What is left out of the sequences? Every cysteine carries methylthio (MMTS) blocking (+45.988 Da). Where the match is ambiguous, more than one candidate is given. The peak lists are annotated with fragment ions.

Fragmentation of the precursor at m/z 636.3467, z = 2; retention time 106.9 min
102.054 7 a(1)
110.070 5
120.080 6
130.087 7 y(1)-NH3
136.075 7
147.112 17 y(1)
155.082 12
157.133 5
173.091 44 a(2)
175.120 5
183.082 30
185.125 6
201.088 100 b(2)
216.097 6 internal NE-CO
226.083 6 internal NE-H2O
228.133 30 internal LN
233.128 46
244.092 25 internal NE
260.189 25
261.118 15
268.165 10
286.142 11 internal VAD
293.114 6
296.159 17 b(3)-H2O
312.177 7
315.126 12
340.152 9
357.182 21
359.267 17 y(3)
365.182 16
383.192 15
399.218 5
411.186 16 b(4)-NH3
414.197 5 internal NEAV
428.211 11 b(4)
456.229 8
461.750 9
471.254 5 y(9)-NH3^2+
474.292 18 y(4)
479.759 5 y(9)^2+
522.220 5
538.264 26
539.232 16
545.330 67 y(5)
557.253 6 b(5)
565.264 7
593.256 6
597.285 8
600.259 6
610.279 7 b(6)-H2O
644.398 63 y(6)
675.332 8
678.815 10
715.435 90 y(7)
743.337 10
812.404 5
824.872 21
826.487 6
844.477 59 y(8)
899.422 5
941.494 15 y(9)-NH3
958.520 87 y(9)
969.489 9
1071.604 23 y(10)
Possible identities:
1) EALNEAVADVLK - 99%
PTMs: none
Elemental formula: C55H94N14O20
Bonds covered: 9 of 11
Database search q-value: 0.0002
Protein's organism: Heligmosomoides polygyrus
Precursor neutral mass: 1270.679 Da
Order taken from the database: E1-A2, V10-L11

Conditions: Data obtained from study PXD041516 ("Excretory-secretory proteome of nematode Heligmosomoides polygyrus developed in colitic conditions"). The sample under study is from Heligmosomoides polygyrus bakeri. Sample details: material: excretory-secretory products; time: L4 stage (6 days post infection). Enzyme: trypsin. Instrument | LTQ Orbitrap Elite.